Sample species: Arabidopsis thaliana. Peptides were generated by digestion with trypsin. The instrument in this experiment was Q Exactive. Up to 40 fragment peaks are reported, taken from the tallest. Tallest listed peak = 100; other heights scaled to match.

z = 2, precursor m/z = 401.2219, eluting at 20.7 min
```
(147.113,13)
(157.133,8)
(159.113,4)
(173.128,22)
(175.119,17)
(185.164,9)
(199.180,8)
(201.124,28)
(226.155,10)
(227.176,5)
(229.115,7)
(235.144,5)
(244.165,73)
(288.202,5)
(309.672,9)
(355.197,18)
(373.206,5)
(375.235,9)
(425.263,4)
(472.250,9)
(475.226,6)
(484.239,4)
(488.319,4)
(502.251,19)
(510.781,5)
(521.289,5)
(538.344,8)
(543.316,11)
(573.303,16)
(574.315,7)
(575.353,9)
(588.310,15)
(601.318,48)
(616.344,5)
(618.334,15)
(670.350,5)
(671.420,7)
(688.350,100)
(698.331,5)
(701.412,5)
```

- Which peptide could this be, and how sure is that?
  1) LSVEEPK: 99%

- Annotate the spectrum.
  688.350,y6
244.165,y2
601.318,y5
201.124,b2
173.128,a2
502.251,y4
355.197,y3-H2O
147.113,y1
226.155,y2-H2O
373.206,y3
484.239,y4-H2O

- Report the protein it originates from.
  (thale cress) hypothetical protein (AT9943_LOCUS19757, A0A7G2FCN3), residues 188 to 194; it is shared, with other genes numbering 2.